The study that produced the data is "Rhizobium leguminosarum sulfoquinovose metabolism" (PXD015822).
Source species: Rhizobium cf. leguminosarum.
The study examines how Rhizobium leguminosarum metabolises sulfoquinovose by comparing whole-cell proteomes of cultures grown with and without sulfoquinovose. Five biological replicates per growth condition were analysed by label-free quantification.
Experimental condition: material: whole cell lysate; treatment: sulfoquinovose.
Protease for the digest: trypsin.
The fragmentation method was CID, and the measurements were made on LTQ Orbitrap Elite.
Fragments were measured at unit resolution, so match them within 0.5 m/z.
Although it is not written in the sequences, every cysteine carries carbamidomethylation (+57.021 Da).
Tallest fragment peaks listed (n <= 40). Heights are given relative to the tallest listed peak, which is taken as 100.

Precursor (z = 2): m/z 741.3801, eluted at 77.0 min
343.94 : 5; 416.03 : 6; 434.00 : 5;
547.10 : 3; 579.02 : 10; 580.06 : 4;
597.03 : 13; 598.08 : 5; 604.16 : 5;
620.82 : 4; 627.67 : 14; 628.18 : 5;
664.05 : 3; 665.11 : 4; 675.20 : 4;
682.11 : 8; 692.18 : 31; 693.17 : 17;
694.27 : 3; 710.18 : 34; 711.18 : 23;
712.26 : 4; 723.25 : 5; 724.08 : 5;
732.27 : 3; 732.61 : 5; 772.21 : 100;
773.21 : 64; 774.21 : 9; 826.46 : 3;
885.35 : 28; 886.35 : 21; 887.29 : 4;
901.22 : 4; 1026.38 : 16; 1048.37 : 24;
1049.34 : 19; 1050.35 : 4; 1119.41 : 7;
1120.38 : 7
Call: AGSFAYLPAGSVWR 50% / AGSFAYIPAGSVWR 50%
Fragment annotation, taking the likeliest candidate: 343.94 is y(2)-NH3 | 416.03 is b(5)-H2O | 434.00 is b(5) | 547.10 is y(4) | 579.02 is b(6)-H2O | 597.03 is b(6) | 598.08 is b(6) isotope | 604.16 is y(5) | 675.20 is y(6) | 692.18 is b(7)-H2O | 693.17 is b(7)-H2O isotope | 710.18 is b(7) | 732.27 is prec-H2O^2+ | 772.21 is y(7) | 773.21 is y(7) isotope | 885.35 is y(8) | 1048.37 is y(9) | 1049.34 is y(9) isotope | 1119.41 is y(10)